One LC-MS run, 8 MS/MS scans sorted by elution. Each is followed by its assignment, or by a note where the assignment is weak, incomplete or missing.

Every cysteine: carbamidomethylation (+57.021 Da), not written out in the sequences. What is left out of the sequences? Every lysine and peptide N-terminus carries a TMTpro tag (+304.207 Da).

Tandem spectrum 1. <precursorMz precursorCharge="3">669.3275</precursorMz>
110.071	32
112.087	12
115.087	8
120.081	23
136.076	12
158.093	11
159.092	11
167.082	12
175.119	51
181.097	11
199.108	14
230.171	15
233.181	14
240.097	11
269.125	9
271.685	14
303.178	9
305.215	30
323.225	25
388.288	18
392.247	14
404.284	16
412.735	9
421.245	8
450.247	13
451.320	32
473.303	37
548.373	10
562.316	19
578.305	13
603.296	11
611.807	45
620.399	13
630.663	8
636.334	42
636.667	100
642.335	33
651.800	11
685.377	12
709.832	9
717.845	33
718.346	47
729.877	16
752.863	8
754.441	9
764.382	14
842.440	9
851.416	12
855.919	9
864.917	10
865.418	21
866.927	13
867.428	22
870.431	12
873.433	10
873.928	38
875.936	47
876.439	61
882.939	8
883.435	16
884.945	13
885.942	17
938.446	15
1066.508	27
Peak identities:
m/z 175.119: y1 +R
m/z 303.178: y2 +Q
m/z 450.247: y3 +F
m/z 578.305: y4 +Q
m/z 764.382: y5 +W
m/z 851.416: y6 +S
m/z 938.446: y7 +S
m/z 1066.508: y8 +Q
m/z 611.807: y9++ +R
m/z 717.845: y11++ +PD
m/z 404.284: b1 +V
m/z 158.093: y1-NH3
m/z 603.296: y9-NH3++
m/z 473.303: b2-H3PO4
m/z 685.377: b4-H3PO4
m/z 421.245: b5-H3PO4++
m/z 636.334: p-H3PO4+++
m/z 112.087: immonium R-NH3
m/z 120.081: immonium F
m/z 159.092: immonium W
m/z 305.215: cleaved tag
m/z 636.667: p-H3PO4+++ isotope
m/z 718.346: y11++ isotope
Top candidate: VS[+79.9663]PDRQSSWQFQR with an M+1 precursor, probability 99%
Share of listed intensity explained: 46%
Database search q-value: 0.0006

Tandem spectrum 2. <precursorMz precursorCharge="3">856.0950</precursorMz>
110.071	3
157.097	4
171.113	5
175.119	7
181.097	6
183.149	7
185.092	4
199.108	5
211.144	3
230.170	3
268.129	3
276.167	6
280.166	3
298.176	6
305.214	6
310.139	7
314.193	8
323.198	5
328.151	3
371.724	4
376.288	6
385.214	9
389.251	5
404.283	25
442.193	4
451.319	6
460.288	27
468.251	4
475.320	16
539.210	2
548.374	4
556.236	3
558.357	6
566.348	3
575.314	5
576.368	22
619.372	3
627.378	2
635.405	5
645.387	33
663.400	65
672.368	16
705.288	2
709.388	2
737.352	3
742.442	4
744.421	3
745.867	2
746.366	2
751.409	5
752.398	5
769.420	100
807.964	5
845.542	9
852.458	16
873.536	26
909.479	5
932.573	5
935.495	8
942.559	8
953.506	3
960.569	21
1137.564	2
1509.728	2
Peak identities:
m/z 175.119: y1 +R
m/z 276.167: y2 +T
m/z 389.251: y3 +L
m/z 460.288: y4 +A
m/z 575.314: y5 +D
m/z 672.368: y6 +P
m/z 769.420: y7 +P
m/z 385.214: y7++
m/z 404.283: b1 +V
m/z 475.320: b2 +A
m/z 576.368: b3 +T
m/z 663.400: b4 +S
m/z 873.536: b6 +PI
m/z 960.569: b7 +S
m/z 751.409: y7-H2O
m/z 752.398: y7-NH3
m/z 852.458: y8-H3PO4
m/z 953.506: y9-H3PO4
m/z 558.357: b3-H2O
m/z 645.387: b4-H2O
m/z 742.442: b5-H2O
m/z 942.559: b7-H2O
m/z 376.288: a1
m/z 548.374: a3
m/z 635.405: a4
m/z 845.542: a6
m/z 932.573: a7
m/z 157.097: SP-CO internal
m/z 171.113: PT-CO internal
m/z 181.097: PT-H2O internal
m/z 183.149: PI-CO internal
m/z 185.092: SP internal
m/z 199.108: PT internal
m/z 211.144: PI internal
m/z 280.166: SPI-H2O internal
m/z 298.176: SPI internal
m/z 310.139: PPD internal
m/z 328.151: PTE internal
m/z 442.193: PTEN internal
m/z 556.236: PTENN internal
m/z 305.214: cleaved tag
Top candidate: VATSPISPTENNTT[+79.9663]PPDALTR, probability 95%
Share of listed intensity explained: 86%

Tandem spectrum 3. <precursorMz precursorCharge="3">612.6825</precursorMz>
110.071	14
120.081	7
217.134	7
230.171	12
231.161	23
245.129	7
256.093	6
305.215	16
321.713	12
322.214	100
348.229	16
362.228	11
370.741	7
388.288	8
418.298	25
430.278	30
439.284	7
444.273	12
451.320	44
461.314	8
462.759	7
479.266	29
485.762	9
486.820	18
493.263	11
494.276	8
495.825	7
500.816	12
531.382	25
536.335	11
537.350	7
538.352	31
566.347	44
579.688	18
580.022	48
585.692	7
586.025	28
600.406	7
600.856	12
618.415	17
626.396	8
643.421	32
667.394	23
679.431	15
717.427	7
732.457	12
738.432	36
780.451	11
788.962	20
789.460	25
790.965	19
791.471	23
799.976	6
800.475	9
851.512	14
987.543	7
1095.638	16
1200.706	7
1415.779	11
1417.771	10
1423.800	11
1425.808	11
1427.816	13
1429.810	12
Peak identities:
m/z 451.320: y1 +K
m/z 538.352: y2 +S
m/z 667.394: y3 +E
m/z 738.432: y4 +A
m/z 851.512: y5 +L
m/z 1095.638: y7 +PF
m/z 461.314: b1 +R
m/z 231.161: b1++
m/z 493.263: b5++
m/z 643.421: b3-H3PO4
m/z 322.214: b3-H3PO4++
m/z 370.741: b4-H3PO4++
m/z 444.273: b5-H3PO4++
m/z 500.816: b6-H3PO4++
m/z 536.335: b7-H3PO4++
m/z 1200.706: b8-H3PO4
m/z 600.856: b8-H3PO4++
m/z 580.022: p-H3PO4+++
m/z 217.134: PF-CO internal
m/z 245.129: PF internal
m/z 120.081: immonium F
m/z 305.215: cleaved tag
Top candidate: RLS[+79.9663]PFLAESK, probability 99%
Share of listed intensity explained: 44%
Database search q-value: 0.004

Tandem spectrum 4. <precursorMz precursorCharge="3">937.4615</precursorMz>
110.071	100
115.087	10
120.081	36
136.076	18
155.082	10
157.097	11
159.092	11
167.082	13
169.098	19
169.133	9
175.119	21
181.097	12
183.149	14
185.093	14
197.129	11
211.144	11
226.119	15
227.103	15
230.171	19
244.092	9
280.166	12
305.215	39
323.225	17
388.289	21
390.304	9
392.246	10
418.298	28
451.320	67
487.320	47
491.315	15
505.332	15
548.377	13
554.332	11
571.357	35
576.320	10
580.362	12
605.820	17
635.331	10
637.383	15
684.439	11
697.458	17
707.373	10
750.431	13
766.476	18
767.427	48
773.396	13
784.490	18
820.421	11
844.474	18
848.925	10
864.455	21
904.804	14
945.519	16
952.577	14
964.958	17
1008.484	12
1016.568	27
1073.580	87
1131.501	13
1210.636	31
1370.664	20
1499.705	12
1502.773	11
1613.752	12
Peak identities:
m/z 175.119: y1 +R
m/z 571.357: y5
m/z 684.439: y6 +L
m/z 844.474: y7 +C
m/z 945.519: y8 +T
m/z 1016.568: y9 +A
m/z 1073.580: y10 +G
m/z 1210.636: y11 +H
m/z 605.820: y11++
m/z 1370.664: y12 +C
m/z 1499.705: y13 +E
m/z 1613.752: y14 +N
m/z 964.958: y17++ +PAF
m/z 1008.484: y18++ +S
m/z 418.298: b1 +I
m/z 554.332: y5-NH3
m/z 487.320: b2-H3PO4
m/z 697.458: b4-H3PO4
m/z 784.490: b5-H3PO4
m/z 864.455: b5-H2O
m/z 952.577: b7-H3PO4
m/z 1502.773: b11-H3PO4
m/z 820.421: b12-H3PO4++
m/z 848.925: b13-H3PO4++
m/z 390.304: a1
m/z 904.804: p-H3PO4+++
m/z 157.097: SP-CO internal
m/z 167.082: SP-H2O internal
m/z 169.098: PA internal
m/z 183.149: PI-CO internal
m/z 185.093: SP internal
m/z 211.144: PI internal
m/z 244.092: NE internal
m/z 110.071: immonium H
m/z 120.081: immonium F
m/z 305.215: cleaved tag
Top candidate: IS[+79.9663]PISPAFNECHGATCLPLSVR, probability 98%
Share of listed intensity explained: 64%
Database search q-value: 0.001

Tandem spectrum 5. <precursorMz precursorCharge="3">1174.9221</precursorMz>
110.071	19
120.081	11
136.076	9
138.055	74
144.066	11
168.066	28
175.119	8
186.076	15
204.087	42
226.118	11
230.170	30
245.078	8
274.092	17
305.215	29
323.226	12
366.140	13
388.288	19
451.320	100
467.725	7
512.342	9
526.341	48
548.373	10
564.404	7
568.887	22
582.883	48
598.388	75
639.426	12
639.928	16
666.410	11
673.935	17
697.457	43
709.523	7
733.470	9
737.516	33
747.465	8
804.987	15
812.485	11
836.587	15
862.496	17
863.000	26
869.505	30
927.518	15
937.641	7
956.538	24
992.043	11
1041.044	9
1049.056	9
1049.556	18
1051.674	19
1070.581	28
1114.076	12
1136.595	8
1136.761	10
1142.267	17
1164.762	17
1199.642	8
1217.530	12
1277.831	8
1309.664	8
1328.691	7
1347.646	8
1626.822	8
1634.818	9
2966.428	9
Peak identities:
m/z 451.320: y1 +K
m/z 598.388: y2 +F
m/z 697.457: y3 +V
m/z 812.485: y4 +D
m/z 869.505: y5 +G
m/z 956.538: y6 +S
m/z 1070.581: y7 +N
m/z 737.516: b1 +K
m/z 836.587: b2 +V
m/z 937.641: b3 +T
m/z 1051.674: b4 +N
m/z 526.341: b4++
m/z 1164.762: b5 +I
m/z 582.883: b5++
m/z 639.426: b6++ +I
m/z 1309.664: y9-H2O
m/z 673.935: b7-H3PO4++
m/z 747.465: b8-H3PO4++
m/z 804.987: b9-H3PO4++
m/z 862.496: b10-H3PO4++
m/z 1049.056: b13-H3PO4++
m/z 709.523: a1
m/z 1136.761: a5
m/z 245.078: DE internal
m/z 120.081: immonium F
m/z 305.215: cleaved tag
m/z 639.928: b6++ isotope
m/z 863.000: b10-H3PO4++ isotope
m/z 1049.556: b13-H3PO4++ isotope
Top candidate: KVTNIIS[+79.9663]FDDEEDEQNSGDVFK with an M+1 precursor, probability 95%
Share of listed intensity explained: 58%
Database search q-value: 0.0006

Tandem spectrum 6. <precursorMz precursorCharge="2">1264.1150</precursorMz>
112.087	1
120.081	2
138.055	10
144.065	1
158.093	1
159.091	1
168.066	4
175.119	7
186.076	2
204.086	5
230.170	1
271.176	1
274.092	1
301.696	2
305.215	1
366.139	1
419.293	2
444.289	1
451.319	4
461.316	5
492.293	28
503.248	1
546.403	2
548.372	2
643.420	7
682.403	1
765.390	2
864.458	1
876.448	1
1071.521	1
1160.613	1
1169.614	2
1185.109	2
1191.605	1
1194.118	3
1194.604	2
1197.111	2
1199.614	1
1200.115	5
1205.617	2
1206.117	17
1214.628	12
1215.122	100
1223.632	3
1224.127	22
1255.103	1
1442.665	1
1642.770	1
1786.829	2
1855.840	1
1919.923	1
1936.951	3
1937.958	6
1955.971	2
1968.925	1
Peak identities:
m/z 175.119: y1 +R
m/z 492.293: y4 +GFL
m/z 765.390: y7 +SAD
m/z 864.458: y8 +V
m/z 461.316: b1 +R
m/z 158.093: y1-NH3
m/z 271.176: y2-NH3
m/z 643.420: b3-H3PO4
m/z 1936.951: b16-H3PO4
m/z 546.403: a2
m/z 1214.628: p-H3PO4++
m/z 1255.103: p-NH3++
m/z 112.087: immonium R-NH3
m/z 120.081: immonium F
m/z 159.091: immonium W
m/z 305.215: cleaved tag
m/z 1215.122: p-H3PO4++ isotope
m/z 1937.958: b16-H3PO4 isotope
Top candidate: RLS[+79.9663]GSSLCSGSWVSADGFLR with an M+1 precursor, probability 50% / RLSGSS[+79.9663]LCSGSWVSADGFLR with an M+1 precursor, probability 10% / RLSGS[+79.9663]SLCSGSWVSADGFLR with an M+1 precursor, probability 10% / RLSGSSLCS[+79.9663]GSWVSADGFLR with an M+1 precursor, probability 10%
These differ only in where the modification sits.

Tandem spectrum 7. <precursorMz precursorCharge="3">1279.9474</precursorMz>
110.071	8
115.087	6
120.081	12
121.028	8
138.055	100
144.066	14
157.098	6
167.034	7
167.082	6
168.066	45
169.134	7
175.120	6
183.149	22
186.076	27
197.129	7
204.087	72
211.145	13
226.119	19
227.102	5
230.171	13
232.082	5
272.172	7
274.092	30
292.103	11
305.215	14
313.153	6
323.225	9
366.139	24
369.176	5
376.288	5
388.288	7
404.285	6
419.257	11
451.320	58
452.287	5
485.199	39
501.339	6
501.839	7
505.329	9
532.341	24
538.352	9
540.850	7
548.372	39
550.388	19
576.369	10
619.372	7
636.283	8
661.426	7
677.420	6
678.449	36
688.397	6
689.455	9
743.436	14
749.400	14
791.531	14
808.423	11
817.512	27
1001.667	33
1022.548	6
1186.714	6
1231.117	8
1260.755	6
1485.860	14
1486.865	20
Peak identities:
m/z 451.320: y1 +K
m/z 550.388: y2 +V
m/z 678.449: y3 +Q
m/z 791.531: y4 +I
m/z 1001.667: y6 +PL
m/z 501.339: y6++
m/z 1260.755: y9 +SGD
m/z 1485.860: y11 +PQ
m/z 743.436: y11++
m/z 419.257: b1 +N
m/z 532.341: b2 +I
m/z 619.372: b3 +S
m/z 661.426: y3-NH3
m/z 688.397: b4-H3PO4
m/z 313.153: PQS internal
m/z 452.287: LLPQ internal
m/z 485.199: PQSGD internal
m/z 305.215: cleaved tag
m/z 501.839: y6++ isotope
m/z 1486.865: y11 isotope
Top candidate: NISS[+79.9663]DDS[+79.9663]EDGLDDSNPLLPQSGDPLIQVK with an M+1 precursor, probability 50% / NISS[+79.9663]DDSEDGLDDS[+79.9663]NPLLPQSGDPLIQVK with an M+1 precursor, probability 20% / NISSDDS[+79.9663]EDGLDDS[+79.9663]NPLLPQSGDPLIQVK with an M+1 precursor, probability 15%
These differ only in where the modification sits.

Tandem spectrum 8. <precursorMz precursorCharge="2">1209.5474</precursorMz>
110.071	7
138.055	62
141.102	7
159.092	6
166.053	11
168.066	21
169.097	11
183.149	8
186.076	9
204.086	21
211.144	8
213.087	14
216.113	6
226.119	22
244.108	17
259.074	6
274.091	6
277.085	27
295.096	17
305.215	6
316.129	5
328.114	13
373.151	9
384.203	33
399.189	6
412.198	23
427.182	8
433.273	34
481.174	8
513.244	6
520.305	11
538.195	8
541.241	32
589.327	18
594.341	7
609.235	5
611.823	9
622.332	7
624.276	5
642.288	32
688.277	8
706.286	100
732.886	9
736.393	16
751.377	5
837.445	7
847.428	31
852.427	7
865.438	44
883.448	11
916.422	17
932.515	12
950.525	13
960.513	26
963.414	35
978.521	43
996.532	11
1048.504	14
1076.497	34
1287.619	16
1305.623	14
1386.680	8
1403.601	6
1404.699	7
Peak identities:
m/z 166.053: y1 +M[+15.9949]
m/z 295.096: y2 +E
m/z 481.174: y3 +W
m/z 538.195: y4 +G
m/z 609.235: y5 +A
m/z 706.286: y6 +P
m/z 916.422: y8 +PL
m/z 433.273: b1 +Q
m/z 520.305: b2 +S
m/z 963.414: b5 +S[+79.9663]FE
m/z 1076.497: b6 +I
m/z 1403.601: b9 +PDD
m/z 277.085: y2-H2O
m/z 642.288: y6-CH4SO
m/z 688.277: y6-H2O
m/z 852.427: y8-CH4SO
m/z 589.327: b3-H3PO4
m/z 736.393: b4-H3PO4
m/z 865.438: b5-H3PO4
m/z 978.521: b6-H3PO4
m/z 1305.623: b9-H3PO4
m/z 1404.699: b10-H3PO4
m/z 1048.504: a6
m/z 141.102: PA-CO internal
m/z 169.097: PA internal
m/z 183.149: IP-CO internal
m/z 211.144: IP internal
m/z 213.087: PD internal
m/z 216.113: GW-CO internal
m/z 226.119: PAG internal
m/z 244.108: GW internal
m/z 316.129: WE internal
m/z 328.114: PDD internal
m/z 373.151: GWE internal
m/z 412.198: PAGW internal
m/z 427.182: PDDV internal
m/z 541.241: PAGWE internal
m/z 622.332: PLPAGW internal
m/z 159.092: immonium W
m/z 305.215: cleaved tag
Top candidate: QSS[+79.9663]FEIPDDVPLPAGWEM[+15.9949], probability 98%
Share of listed intensity explained: 67%
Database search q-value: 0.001

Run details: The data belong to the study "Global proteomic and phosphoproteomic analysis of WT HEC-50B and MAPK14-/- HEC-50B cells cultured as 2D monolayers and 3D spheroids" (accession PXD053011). Sampled organism(s): Homo sapiens. The digest was prepared with trypsin. Instrument = Orbitrap Exploris 480; fragmentation = HCD.